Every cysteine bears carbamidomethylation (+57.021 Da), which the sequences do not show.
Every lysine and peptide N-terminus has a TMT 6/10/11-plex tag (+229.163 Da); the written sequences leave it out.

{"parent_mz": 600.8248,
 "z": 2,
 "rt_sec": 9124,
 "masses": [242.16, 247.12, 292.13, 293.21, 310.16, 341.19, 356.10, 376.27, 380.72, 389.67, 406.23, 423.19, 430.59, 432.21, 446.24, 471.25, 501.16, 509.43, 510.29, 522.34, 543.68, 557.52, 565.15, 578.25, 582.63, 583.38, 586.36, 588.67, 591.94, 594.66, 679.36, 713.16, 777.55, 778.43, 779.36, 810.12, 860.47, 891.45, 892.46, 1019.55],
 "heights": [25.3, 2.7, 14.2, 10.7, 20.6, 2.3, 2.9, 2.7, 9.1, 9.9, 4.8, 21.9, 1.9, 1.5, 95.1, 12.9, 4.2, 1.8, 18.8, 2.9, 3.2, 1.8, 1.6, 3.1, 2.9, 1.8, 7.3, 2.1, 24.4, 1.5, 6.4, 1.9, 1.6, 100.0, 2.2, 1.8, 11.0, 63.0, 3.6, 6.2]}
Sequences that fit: {"YNATVIQY": 0.99}
Mods: only the fixed ones | Formula: C53[13C]4H86N11[15N]O16 | Theoretical neutral mass: 1199.6389 Da | Precursor error: -3.2 ppm | Cleavages seen: 5 of 7 | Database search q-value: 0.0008 | Peptide ends: one end was not made by the enzyme
Fragment ions: 778.43 (b5), 891.45 (b6), 591.94 (precursor-H2O++), 423.19 (y3), 310.16 (y2), 292.13 (y2-H2O), 679.36 (b4), 1019.55 (b7), 406.23 (y3-NH3), 892.46 (b6 M+1), 578.25 (b3), 522.34 (y4), 779.36 (b5 M+1)

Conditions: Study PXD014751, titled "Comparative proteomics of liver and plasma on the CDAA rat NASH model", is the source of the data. In terms of species, the sample is from Rattus norvegicus. Recorded for this sample: strain: Han Wistar (RjHan:WI); time: 12 weeks on diet; diet: CDAA and CSAA animals mixed in one TMT plex. The digest was prepared with trypsin. MS/MS on Orbitrap Fusion Lumos, fragmentation by CID. The fragment scans are low resolution (about ±0.5 m/z).